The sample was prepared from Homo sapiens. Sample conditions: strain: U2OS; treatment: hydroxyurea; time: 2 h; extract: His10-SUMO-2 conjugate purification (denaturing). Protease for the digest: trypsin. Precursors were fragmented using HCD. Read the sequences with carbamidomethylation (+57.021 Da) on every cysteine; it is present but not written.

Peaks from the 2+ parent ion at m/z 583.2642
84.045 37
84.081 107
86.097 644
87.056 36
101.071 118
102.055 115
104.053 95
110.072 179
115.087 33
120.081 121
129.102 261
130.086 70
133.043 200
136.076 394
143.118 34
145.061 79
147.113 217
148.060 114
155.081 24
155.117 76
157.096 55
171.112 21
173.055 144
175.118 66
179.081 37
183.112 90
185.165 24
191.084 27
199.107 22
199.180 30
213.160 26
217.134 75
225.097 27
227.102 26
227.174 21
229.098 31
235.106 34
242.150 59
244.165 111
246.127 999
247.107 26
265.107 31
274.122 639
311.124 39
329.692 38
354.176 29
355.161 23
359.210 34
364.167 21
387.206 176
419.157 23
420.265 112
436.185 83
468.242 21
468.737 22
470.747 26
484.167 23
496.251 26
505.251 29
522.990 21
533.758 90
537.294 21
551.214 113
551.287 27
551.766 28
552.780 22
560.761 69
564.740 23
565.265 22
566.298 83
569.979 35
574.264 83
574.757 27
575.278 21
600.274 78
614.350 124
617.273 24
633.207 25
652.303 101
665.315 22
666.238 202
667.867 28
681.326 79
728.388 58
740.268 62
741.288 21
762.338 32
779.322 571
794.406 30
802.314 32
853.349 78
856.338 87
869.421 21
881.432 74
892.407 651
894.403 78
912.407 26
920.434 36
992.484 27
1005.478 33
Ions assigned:
y1 147.113
y3 436.185
y4 551.214
y5 666.238
y6 779.322
y7 892.407
b2 274.122
b3 387.206
y1-H2O 129.102
y1-NH3 130.086
y3-NH3 419.157
a1 133.043
a2 246.127
a3 359.210
precursor-H2O²⁺ 574.264
precursor-NH3²⁺ 574.757
internal LI-CO 199.180
internal LI 227.174
imm. E-H2O 84.045
imm. K-NH3 84.081
imm. L/I 86.097
imm. E 102.055
Suggested sequence: CLILDDCEK [0.99]
Mods: only the fixed ones
Monoisotopic mass: 1164.5155 Da
Cleavages seen: 6 of 8
Protein match: ZZ-type zinc finger-containing protein 3 (ZZZ3, Q8IYH5)
Residues: 166-174
Order taken from the database: C1-L2, C7-E8